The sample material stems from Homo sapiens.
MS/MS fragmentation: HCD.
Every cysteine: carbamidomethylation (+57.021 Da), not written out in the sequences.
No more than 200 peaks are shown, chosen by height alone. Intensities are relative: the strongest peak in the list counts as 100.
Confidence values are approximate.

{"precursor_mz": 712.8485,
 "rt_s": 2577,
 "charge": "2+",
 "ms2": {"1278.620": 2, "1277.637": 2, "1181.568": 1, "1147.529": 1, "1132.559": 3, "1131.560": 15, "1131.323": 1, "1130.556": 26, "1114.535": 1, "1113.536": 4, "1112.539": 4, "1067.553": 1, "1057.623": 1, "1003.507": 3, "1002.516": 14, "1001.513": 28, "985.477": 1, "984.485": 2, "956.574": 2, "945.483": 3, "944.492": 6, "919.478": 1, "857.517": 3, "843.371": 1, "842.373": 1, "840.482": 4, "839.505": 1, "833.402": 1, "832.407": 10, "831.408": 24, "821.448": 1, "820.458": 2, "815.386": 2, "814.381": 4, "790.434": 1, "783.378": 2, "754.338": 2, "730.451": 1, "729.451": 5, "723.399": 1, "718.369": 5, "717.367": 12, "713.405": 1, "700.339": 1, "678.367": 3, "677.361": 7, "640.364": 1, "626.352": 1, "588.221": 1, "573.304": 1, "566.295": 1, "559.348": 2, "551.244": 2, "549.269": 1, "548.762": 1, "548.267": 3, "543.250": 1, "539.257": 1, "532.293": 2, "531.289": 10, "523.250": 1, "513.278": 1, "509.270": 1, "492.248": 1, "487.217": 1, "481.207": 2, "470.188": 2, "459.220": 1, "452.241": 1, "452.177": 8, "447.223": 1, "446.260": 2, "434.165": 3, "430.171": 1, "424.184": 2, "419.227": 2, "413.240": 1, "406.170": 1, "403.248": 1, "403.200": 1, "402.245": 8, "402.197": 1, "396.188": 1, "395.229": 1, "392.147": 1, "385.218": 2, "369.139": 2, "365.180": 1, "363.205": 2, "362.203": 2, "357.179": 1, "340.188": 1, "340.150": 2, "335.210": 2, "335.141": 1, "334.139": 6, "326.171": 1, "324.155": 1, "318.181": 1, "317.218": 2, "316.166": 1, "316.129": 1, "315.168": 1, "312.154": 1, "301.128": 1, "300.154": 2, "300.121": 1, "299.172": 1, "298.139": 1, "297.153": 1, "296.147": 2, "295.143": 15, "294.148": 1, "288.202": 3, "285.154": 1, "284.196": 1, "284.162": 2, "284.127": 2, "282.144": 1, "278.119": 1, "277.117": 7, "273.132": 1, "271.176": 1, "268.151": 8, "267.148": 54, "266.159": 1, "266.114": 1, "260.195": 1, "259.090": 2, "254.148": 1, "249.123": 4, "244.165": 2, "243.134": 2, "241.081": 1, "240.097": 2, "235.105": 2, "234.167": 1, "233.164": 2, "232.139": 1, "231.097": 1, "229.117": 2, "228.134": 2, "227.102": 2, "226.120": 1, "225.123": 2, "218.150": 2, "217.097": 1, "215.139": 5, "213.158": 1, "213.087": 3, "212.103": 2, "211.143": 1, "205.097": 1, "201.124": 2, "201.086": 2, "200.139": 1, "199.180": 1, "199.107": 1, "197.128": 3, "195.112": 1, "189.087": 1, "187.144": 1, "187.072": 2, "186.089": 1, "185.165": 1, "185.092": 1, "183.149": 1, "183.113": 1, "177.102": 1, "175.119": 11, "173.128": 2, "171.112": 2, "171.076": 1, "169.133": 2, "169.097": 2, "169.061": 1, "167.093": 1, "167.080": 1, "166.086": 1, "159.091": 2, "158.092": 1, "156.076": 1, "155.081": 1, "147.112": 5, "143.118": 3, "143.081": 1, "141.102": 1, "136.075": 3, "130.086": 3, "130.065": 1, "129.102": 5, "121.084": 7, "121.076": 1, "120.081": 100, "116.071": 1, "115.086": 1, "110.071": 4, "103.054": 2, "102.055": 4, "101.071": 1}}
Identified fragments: 102.06 imm(E), 120.08 imm(F), 121.08 imm(F) isotope, 143.12 internal GL-CO, 158.09 y(1)-NH3, 159.09 imm(W), 169.06 internal EG-H2O, 171.11 internal GL, 175.12 y(1), 187.07 internal EG, 200.14 internal LN-CO, 228.13 internal LN, 249.12 internal FE-CO, 267.15 a(2), 268.15 a(2) isotope, 271.18 y(2)-NH3, 273.13 internal NW-CO, 277.12 internal FE, 278.12 internal FE isotope, 282.14 internal EGL-H2O, 285.15 internal GLN, 288.20 y(2), 295.14 b(2), 296.15 b(2) isotope, 297.15 b(2) 2nd isotope, 300.15 internal EGL, 301.13 internal NW, 316.13 internal WE, 334.14 internal FEG, 335.14 internal FEG isotope, 357.18 internal ENI, 385.22 y(3)-NH3, 396.19 a(3), 402.25 y(3), 403.25 y(3) isotope, 424.18 b(3), 430.17 internal NWE, 447.22 internal FEGL, 481.21 b(4), 513.28 y(4)-H2O, 531.29 y(4), 532.29 y(4) isotope, 700.34 y(5)-NH3, 717.37 y(5), 718.37 y(5) isotope, 814.38 y(6)-NH3, 815.39 y(6)-NH3 isotope, 831.41 y(6), 832.41 y(6) isotope, 944.49 y(7), 984.49 y(8)-NH3, 1001.51 y(8), 1002.52 y(8) isotope, 1112.54 y(9)-H2O, 1113.54 y(9)-H2O isotope, 1114.54 y(9)-H2O 2nd isotope, 1130.56 y(9), 1131.56 y(9) isotope, 1132.56 y(9) 2nd isotope
First choice: FFEGLNWENIR, confident
Elemental formula: C67H93N17O18; Theoretical neutral mass: 1423.6884 Da; Precursor mass error: -4.2 ppm; Bond coverage: 9 of 10; Source protein: Serine/threonine-protein kinase MRCK beta (CDC42BPB, Q9Y5S2); Position in protein: 341-351; Neutral mass: 1423.682 Da